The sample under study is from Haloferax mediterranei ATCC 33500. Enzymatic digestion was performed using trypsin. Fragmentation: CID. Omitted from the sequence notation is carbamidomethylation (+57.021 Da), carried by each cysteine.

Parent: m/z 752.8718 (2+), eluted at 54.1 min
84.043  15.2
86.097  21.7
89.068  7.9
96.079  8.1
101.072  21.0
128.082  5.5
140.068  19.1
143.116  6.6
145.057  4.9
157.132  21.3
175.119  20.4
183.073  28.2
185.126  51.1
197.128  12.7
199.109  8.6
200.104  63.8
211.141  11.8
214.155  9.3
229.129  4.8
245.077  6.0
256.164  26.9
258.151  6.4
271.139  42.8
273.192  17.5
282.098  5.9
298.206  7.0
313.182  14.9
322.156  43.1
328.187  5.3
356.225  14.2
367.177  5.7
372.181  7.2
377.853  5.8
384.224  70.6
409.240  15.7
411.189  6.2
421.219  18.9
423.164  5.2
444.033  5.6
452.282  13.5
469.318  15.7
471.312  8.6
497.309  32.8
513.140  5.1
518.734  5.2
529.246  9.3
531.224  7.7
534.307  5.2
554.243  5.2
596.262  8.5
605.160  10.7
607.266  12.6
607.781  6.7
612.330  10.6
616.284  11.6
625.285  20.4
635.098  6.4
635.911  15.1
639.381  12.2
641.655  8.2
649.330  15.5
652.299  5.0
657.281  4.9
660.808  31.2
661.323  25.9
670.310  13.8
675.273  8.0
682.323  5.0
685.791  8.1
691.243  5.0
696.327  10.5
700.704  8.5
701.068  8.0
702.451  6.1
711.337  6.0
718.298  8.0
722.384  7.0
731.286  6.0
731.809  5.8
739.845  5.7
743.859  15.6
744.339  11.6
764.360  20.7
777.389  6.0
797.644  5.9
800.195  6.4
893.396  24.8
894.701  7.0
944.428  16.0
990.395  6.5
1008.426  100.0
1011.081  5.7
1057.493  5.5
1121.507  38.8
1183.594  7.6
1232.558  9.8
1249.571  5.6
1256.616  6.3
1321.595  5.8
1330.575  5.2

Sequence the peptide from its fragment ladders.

The precursor m/z of 752.8718 at charge 2+ translates to a neutral mass of 1503.729 Da.

The y ladder begins at 19.018 (water plus a proton) and is read from the C-terminus:
y1 175.119: +156.101 = R
y2 322.156: +147.037 = M(+15.99)
y3 421.219: +99.063 = V
y4 534.307: +113.088 = L/I
y5 649.330: +115.023 = D
y6 764.360: +115.030 = D
y7 893.396: +129.036 = E
y8 1008.426: +115.030 = D
y9 1121.507: +113.081 = L/I
y10 1249.571: +128.064 = Q
What is left from the last y ion to MH+: 255.17 = maybe R + V; order not shown

b series, read from the N-terminus, starting from a proton (1.007):
b2 185.126: +184.119 = maybe A + L/I; order not shown
b3 256.164: +71.038 = A
b4 384.224: +128.060 = Q
b5 497.309: +113.085 = L/I
b6 612.330: +115.021 = D
b? 1183.594: +571.264 = a stretch of undetermined residues
Difference between MH+ less water and the last b ion: 303.13 = maybe M(+15.99) + R; order not shown

Sequence with mass gaps: (184.119 Da)AQLDEDDLVM(ox)R. Leu and Ile weigh the same, so both are written L.

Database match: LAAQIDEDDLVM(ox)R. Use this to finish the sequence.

LA accounts for the 184.119 gap (calc. 184.121).
Its calculated mass is 1503.724 Da, and the precursor gives 1503.729.

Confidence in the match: secure
Fragment annotation: 1008.426 [y8], 384.224 [b4], 200.104 [internal AQ], 185.126 [b2], 322.156 [y2], 271.139 [internal AAQ], 1121.507 [y9], 497.309 [b5], 660.808 [y11^2+], 256.164 [b3], 893.396 [y7], 86.097 [imm(L/I)], 157.132 [a2], 101.072 [imm(Q)], 764.360 [y6], 175.119 [y1], 625.285 [y10^2+], 421.219 [y3], 944.428 [y8-64], 743.859 [p-18^2+], 649.330 [y5], 84.043 [imm(E-18)], 616.284 [y10-18^2+], 612.330 [b6], 696.327 [y12^2+], 1232.558 [y10-17], 1183.594 [b11], 1256.616 [y11-64], 245.077 [internal DE], 1249.571 [y10], 328.187 [internal DLV], 534.307 [y4], 652.299 [y11-17^2+]